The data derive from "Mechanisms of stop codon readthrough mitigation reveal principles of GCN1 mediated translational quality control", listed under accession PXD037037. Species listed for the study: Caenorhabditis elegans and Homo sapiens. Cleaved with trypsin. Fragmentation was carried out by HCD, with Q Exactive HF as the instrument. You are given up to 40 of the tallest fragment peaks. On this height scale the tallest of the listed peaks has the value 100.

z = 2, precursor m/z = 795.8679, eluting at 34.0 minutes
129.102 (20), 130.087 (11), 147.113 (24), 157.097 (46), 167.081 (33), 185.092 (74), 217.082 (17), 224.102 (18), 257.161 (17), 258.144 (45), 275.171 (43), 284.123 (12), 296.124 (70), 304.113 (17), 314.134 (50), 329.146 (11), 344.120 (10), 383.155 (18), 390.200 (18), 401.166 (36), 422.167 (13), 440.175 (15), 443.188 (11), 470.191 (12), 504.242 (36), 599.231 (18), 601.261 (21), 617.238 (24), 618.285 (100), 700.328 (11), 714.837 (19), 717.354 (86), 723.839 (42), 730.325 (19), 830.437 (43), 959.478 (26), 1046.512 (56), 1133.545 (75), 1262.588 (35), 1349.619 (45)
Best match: GSPSESSEIVNNDQK
Assignment confidence: 99%
Formula: C63H103N19O29
Monoisotopic mass: 1589.7169 Da
Bonds covered: 13 of 14
Measured neutral mass: 1589.721 Da
Residues the ladder does not order: G1-S2
Assignments: y1 = 147.113 | y2 = 275.171 | y3 = 390.200 | y4 = 504.242 | y5 = 618.285 | y6 = 717.354 | y7 = 830.437 | y8 = 959.478 | y9 = 1046.512 | y10 = 1133.545 | y11 = 1262.588 | y12 = 1349.619 | y13 2+ = 723.839 | b4 = 329.146 | y1-H2O = 129.102 | y1-NH3 = 130.087 | y2-H2O = 257.161 | y2-NH3 = 258.144 | y5-NH3 = 601.261 | y6-NH3 = 700.328 | y13-H2O 2+ = 714.837 | b3-H2O = 224.102 | b5-H2O = 440.175 | int. SP-CO = 157.097 | int. SP-H2O = 167.081 | int. SP = 185.092 | int. SE = 217.082 | int. PSE-H2O = 296.124 | int. SES = 304.113 | int. PSE = 314.134 | int. NND = 344.120 | int. SPSE = 401.166 | int. VNND = 443.188 | int. PSESSE = 617.238